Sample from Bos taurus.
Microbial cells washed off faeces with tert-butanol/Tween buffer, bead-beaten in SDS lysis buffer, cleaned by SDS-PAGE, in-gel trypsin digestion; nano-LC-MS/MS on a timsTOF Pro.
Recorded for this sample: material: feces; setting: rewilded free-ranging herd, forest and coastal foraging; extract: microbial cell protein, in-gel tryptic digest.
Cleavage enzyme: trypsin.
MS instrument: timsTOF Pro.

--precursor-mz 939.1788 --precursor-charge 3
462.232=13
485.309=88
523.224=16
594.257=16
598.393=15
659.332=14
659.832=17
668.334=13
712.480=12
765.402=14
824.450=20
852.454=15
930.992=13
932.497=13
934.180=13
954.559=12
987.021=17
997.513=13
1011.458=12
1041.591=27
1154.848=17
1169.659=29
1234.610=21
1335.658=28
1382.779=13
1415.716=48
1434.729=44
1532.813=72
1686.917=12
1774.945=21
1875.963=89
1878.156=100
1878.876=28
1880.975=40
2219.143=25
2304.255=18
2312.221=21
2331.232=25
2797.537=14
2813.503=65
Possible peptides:
1) M(ox)VEFAGLQDKVTVVLGASQDIIPQLK, probability 90%
Mass error: -2.0 ppm; Explained intensity: 36%; Bond coverage: 11 of 25; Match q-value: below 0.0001; Protein: Catechol O-methyltransferase (COMT, A7MBI7); Residues: 153-178; Observed mass: 2814.515 Da
Annotation:
485.309  y4
523.224  b4
594.257  b5
598.393  y5
659.332  b12-18(2+)
659.832  b12-18(2+)+i
668.334  b12(2+)
852.454  b16(2+)
954.559  y8
1041.591  y9
1169.659  y11
1234.610  b11
1335.658  b12
1434.729  b13
1774.945  b17
2331.232  b22